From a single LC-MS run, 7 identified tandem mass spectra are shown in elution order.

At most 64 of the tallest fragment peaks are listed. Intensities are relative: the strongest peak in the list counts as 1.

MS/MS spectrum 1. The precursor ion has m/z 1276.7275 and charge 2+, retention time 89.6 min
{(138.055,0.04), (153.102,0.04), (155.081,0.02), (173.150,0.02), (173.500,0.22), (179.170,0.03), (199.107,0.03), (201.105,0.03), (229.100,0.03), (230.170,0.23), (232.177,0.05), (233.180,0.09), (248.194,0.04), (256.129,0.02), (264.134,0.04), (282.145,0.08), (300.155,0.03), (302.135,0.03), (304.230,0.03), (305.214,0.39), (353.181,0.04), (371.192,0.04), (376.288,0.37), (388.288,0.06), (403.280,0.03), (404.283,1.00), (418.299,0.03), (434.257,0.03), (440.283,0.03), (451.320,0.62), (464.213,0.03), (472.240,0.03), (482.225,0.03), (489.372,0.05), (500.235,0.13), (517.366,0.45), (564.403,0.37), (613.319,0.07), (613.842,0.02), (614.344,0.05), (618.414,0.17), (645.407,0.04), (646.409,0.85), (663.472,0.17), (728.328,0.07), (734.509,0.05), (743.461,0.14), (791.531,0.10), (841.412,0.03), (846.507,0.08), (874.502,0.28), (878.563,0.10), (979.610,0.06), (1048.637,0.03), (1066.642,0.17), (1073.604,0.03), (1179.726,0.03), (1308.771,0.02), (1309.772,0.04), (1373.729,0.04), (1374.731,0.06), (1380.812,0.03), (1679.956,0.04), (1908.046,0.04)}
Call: (+304.21)-VLEPMPTTAEISTSGAVLK(+304.21)
Confidence: 99%
Fragment annotation: 199.107 int. PT | 201.105 int. PM-CO | 229.100 int. PM | 282.145 int. PTT-H2O | 300.155 int. PTT | 302.135 int. TAE | 305.214 whole tag | 371.192 int. PTTA | 376.288 a1 | 404.283 b1 | 451.320 y1 | 489.372 a2 | 500.235 int. PTTAE | 517.366 b2 | 564.403 y2 | 613.319 int. PTTAEI | 618.414 a3 | 646.409 b3 | 663.472 y3 | 734.509 y4 | 743.461 b4 | 791.531 y5 | 846.507 a5 | 874.502 b5 | 878.563 y6 | 979.610 y7 | 1048.637 y8-H2O | 1066.642 y8 | 1179.726 y9 | 1308.771 y10 | 1309.772 y10+i | 1373.729 b10 | 1374.731 b10+i

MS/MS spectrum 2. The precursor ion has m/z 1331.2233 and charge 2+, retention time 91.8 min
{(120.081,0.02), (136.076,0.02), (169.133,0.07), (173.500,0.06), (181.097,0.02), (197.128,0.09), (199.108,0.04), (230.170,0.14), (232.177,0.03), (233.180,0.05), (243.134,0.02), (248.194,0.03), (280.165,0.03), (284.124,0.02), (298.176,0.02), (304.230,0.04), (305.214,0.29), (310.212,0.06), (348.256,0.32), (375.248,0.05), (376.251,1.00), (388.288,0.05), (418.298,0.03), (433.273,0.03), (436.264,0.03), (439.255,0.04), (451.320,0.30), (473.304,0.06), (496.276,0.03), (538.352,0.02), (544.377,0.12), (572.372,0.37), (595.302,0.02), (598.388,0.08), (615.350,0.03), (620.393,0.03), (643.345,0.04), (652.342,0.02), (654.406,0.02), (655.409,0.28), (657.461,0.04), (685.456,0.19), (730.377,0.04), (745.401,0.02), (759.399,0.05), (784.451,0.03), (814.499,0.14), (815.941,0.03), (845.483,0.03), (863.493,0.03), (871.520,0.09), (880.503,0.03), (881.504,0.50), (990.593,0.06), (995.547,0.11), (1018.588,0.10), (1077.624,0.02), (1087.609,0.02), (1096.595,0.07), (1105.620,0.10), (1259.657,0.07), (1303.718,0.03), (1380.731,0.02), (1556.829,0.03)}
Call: (+304.21)-APVIEGFSPTVYTNPEGFK(+304.21)
Confidence: 99%
Fragment annotation: 120.081 imm(F) | 136.076 imm(Y) | 169.133 int. PV-CO | 181.097 int. PT-H2O | 197.128 int. PV | 199.108 int. PT | 243.134 int. IE | 280.165 int. PTV-H2O | 284.124 int. PEG | 298.176 int. PTV | 305.214 whole tag | 310.212 int. PVI | 348.256 a1 | 376.251 b1 | 439.255 int. PVIE | 451.320 y1 | 473.304 b2 | 496.276 int. PVIEG | 544.377 a3 | 572.372 b3 | 598.388 y2 | 643.345 int. PVIEGF | 655.409 y3 | 657.461 a4 | 685.456 b4 | 784.451 y4 | 814.499 b5 | 863.493 y5-H2O | 871.520 b6 | 881.504 y5 | 990.593 a7 | 995.547 y6 | 1018.588 b7 | 1077.624 a8 | 1087.609 b8-H2O | 1096.595 y7 | 1105.620 b8 | 1259.657 y8 | 1303.718 b10 | 1556.829 y11

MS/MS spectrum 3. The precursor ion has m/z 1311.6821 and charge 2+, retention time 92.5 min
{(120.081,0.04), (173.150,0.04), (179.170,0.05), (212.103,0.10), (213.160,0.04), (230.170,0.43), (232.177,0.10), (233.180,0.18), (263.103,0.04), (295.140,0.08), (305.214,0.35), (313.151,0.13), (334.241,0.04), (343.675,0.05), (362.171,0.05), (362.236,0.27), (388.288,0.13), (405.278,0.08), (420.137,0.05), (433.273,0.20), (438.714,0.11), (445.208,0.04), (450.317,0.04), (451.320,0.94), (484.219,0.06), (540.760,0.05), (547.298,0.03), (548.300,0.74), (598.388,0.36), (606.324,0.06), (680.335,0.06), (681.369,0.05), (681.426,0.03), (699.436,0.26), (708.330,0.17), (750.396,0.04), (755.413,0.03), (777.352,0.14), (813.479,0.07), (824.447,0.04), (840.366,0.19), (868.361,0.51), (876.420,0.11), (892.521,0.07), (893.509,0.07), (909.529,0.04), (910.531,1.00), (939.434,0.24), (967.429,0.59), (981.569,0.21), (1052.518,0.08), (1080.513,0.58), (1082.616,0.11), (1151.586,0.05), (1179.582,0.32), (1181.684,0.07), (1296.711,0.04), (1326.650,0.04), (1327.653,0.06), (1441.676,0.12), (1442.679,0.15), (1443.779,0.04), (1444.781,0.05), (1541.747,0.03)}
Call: (+304.21)-GADC(+57.02)C(+57.02)VLVFDVTAPNTFK(+304.21)
Confidence: 99%
Fragment annotation: 120.081 imm(F) | 212.103 int. PN | 213.160 int. VL | 263.103 int. FD | 295.140 int. PNT-H2O | 305.214 whole tag | 313.151 int. PNT | 334.241 a1 | 362.171 int. VFD | 362.236 b1 | 405.278 a2 | 420.137 int. C(+57.02)C(+57.02)V | 433.273 b2 | 451.320 y1 | 548.300 b3 | 598.388 y2 | 680.335 a4 | 681.426 y3-H2O | 699.436 y3 | 708.330 b4 | 813.479 y4 | 840.366 a5 | 868.361 b5 | 892.521 y5-H2O | 893.509 y5-NH3 | 910.531 y5 | 939.434 a6 | 967.429 b6 | 981.569 y6 | 1052.518 a7 | 1080.513 b7 | 1082.616 y7 | 1151.586 a8 | 1179.582 b8 | 1181.684 y8 | 1296.711 y9 | 1326.650 b9 | 1327.653 b9+i | 1441.676 b10 | 1442.679 b10+i | 1443.779 y10 | 1444.781 y10+i

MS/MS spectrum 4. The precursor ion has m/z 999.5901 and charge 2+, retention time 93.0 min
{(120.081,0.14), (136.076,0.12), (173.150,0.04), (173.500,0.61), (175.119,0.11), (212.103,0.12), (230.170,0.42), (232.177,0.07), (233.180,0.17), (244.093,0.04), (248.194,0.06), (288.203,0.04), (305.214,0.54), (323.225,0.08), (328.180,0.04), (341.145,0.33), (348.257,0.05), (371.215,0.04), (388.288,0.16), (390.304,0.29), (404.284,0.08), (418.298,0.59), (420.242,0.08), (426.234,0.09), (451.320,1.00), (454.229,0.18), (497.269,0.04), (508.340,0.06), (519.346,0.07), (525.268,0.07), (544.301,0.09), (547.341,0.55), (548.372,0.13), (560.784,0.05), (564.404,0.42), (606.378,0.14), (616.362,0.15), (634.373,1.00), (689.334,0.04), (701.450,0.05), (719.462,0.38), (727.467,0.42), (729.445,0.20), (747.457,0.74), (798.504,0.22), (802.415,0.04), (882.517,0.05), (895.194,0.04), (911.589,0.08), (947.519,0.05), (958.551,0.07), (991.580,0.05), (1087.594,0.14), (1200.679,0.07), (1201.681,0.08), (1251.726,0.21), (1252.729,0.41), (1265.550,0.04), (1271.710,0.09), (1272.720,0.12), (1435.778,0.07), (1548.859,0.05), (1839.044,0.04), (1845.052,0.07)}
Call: (+304.21)-LESLPNEIAYLK(+304.21)
Confidence: 99%
Fragment annotation: 136.076 imm(Y) | 212.103 int. PN | 244.093 int. NE | 305.214 whole tag | 341.145 int. PNE | 390.304 a1 | 418.298 b1 | 451.320 y1 | 454.229 int. LPNE | 519.346 a2 | 525.268 int. PNEIA | 547.341 b2 | 564.404 y2 | 606.378 a3 | 616.362 b3-H2O | 634.373 b3 | 719.462 a4 | 727.467 y3 | 729.445 b4-H2O | 747.457 b4 | 798.504 y4 | 911.589 y5 | 958.551 b6 | 1087.594 b7 | 1200.679 b8 | 1201.681 b8+i | 1251.726 y8 | 1271.710 b9 | 1272.720 b9+i

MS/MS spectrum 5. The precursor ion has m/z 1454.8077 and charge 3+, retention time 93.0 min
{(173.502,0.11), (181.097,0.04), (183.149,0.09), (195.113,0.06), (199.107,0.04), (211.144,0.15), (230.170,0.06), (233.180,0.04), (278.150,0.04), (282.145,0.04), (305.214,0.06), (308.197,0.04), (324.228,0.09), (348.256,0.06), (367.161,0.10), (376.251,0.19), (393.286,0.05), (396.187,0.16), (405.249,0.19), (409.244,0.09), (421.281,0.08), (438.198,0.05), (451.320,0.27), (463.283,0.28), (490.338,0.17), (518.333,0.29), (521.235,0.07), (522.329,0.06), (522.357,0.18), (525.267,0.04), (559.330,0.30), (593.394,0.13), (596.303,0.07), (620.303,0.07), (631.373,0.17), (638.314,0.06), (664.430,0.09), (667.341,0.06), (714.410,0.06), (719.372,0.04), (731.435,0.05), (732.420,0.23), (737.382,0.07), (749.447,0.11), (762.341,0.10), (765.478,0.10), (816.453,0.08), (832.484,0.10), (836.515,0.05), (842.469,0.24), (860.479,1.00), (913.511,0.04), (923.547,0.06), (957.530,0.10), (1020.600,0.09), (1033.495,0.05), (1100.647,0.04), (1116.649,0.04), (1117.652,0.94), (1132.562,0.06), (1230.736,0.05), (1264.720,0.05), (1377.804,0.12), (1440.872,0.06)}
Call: (+304.21)-ASPATQPPPLLPPSNPGPDATVVGSAPTPLLPPSATAAAK(+304.21)
Confidence: 90%
Fragment annotation: 181.097 int. PT-H2O | 183.149 int. PL-CO | 195.113 int. PP | 199.107 int. PT | 211.144 int. PL | 282.145 int. PPS | 305.214 whole tag | 308.197 int. PPL | 324.228 int. PLL | 348.256 a1 | 367.161 int. PGPD | 376.251 b1 | 396.187 int. PPSN | 405.249 int. PPPL | 409.244 int. PTPL | 421.281 int. PPLL | 438.198 int. PGPDA | 451.320 y1 | 463.283 b2 | 518.333 int. PPPLL | 522.329 int. PTPLL | 522.357 y2 | 525.267 int. PPSATA | 559.330 y9²⁺ | 593.394 y3 | 631.373 b4 | 664.430 y4 | 714.410 b5-H2O | 732.420 b5 | 765.478 y5 | 832.484 a6 | 836.515 y6 | 842.469 b6-H2O | 860.479 b6 | 923.547 y7 | 957.530 b7 | 1020.600 y8 | 1117.652 y9 | 1230.736 y10 | 1264.720 b10 | 1377.804 b11 | 1440.872 y12

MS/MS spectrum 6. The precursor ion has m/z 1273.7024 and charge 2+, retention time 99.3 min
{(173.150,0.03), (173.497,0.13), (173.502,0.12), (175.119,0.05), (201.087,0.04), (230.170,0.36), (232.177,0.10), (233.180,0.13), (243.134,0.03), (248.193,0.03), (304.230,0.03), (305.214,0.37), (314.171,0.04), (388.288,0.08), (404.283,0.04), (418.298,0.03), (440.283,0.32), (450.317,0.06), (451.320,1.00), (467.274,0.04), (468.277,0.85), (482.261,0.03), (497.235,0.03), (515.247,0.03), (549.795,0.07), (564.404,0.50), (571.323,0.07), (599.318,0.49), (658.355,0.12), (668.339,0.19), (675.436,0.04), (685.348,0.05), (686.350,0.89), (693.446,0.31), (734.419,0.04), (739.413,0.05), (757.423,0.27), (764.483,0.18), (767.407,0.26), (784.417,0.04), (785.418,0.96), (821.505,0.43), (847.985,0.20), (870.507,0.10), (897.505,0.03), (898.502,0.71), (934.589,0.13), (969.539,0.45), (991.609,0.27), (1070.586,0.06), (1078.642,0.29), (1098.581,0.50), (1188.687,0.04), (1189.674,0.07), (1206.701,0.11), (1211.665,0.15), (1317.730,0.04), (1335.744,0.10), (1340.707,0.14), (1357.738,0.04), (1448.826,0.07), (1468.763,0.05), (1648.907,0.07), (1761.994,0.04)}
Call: (+304.21)-YMSVIAELEQSGLGAELK(+304.21)
Confidence: 99%
Fragment annotation: 201.087 int. AE | 243.134 int. EL | 305.214 whole tag | 314.171 int. IAE | 440.283 a1 | 451.320 y1 | 468.277 b1 | 564.404 y2 | 571.323 a2 | 599.318 b2 | 658.355 a3 | 668.339 b3-H2O | 675.436 y3-H2O | 686.350 b3 | 693.446 y3 | 757.423 a4 | 764.483 y4 | 767.407 b4-H2O | 785.418 b4 | 821.505 y5 | 870.507 a5 | 898.502 b5 | 934.589 y6 | 969.539 b6 | 991.609 y7 | 1070.586 a7 | 1078.642 y8 | 1098.581 b7 | 1188.687 y9-H2O | 1189.674 y9-NH3 | 1206.701 y9 | 1211.665 b8 | 1317.730 y10-H2O | 1335.744 y10 | 1340.707 b9 | 1448.826 y11 | 1468.763 b10 | 1648.907 y13 | 1761.994 y14

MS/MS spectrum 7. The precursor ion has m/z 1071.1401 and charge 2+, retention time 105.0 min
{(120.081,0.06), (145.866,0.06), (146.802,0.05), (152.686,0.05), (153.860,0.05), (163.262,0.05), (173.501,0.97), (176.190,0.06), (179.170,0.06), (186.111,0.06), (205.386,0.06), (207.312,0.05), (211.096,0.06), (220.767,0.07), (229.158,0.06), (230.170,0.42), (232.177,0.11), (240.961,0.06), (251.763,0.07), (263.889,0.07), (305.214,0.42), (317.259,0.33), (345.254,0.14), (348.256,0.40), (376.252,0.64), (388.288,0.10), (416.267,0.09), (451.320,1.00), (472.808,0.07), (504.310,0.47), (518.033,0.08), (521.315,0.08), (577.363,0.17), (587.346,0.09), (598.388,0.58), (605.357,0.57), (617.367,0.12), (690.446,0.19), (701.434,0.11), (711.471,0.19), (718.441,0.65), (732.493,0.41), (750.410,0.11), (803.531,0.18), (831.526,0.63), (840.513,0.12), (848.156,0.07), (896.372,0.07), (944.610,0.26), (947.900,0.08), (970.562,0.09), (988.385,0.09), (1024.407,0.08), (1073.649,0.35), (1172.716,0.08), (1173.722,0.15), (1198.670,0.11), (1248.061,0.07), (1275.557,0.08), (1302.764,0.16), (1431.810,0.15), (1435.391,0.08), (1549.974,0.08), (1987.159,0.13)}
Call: (+304.21)-AQTLLLEVEEIFK(+304.21)
Confidence: 99%
Fragment annotation: 120.081 imm(F) | 305.214 whole tag | 348.256 a1 | 376.252 b1 | 451.320 y1 | 504.310 b2 | 577.363 a3 | 587.346 b3-H2O | 598.388 y2 | 605.357 b3 | 690.446 a4 | 711.471 y3 | 718.441 b4 | 803.531 a5 | 831.526 b5 | 840.513 y4 | 944.610 b6 | 1073.649 b7 | 1172.716 b8

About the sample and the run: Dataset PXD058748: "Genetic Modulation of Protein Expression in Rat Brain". organism=Rattus norvegicus. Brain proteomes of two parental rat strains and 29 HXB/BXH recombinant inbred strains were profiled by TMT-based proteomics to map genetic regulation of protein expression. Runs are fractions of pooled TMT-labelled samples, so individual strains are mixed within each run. Sample conditions: material: whole brain. Protein digestion was performed with trypsin. Fragment spectra were generated by HCD and measured on Orbitrap Fusion.